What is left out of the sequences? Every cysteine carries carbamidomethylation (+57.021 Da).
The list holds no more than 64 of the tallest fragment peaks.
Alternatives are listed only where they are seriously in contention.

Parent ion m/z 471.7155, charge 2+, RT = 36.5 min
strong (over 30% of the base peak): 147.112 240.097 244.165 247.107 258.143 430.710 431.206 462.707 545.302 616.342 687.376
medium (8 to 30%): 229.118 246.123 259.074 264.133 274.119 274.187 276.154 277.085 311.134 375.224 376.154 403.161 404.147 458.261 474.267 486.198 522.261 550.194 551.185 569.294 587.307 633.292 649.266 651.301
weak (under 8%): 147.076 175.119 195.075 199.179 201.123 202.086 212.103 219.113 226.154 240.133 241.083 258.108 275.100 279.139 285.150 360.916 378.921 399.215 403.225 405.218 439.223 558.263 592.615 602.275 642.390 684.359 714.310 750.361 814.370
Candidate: QYEM(+15.99)VEK
Reliability: 0.99
Not ruled out: nothing close
Modified residues: oxidation on M4; Calculated monoisotopic mass: 941.4164 Da; Precursor error: +0.0 ppm; Matched intensity: 33%; Backbone bonds with an ion: 6 of 6; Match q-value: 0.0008; Protein match: Adventurous gliding motility protein U (B9G79_11430, A0A1Z3N9J3); Position in protein: 1020-1026; Taxon: Bdellovibrio bacteriovorus; Observed mass: 941.416 Da; Residues whose order the peaks leave open: none
Explained peaks:
y1: 147.112
y2-H2O: 258.143
precursor-H2O++: 462.707
y5-CH4SO: 587.307
y5: 651.301
y2: 276.154
y3: 375.224
y4: 522.261
b4-NH3: 551.185
y5-H2O: 633.292
b4-H2O: 550.194
b3-NH3: 404.147
b3-H2O: 403.161
y4-CH4SO: 458.261
int EM(+15.99)V: 376.154
b5-H2O: 649.266
a2: 264.133
b2-H2O: 274.119
y6: 814.370
b2-NH3: 275.100
y6-CH4SO: 750.361

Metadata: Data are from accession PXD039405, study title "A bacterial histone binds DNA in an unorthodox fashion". Conditions of this sample: organism: Bdellovibrio bacteriovorus; material: cells; extract: whole cell extract; method: Q Exactive, HCD, 120 min gradient. Proteins were digested with trypsin. For these spectra the fragmentation method was HCD.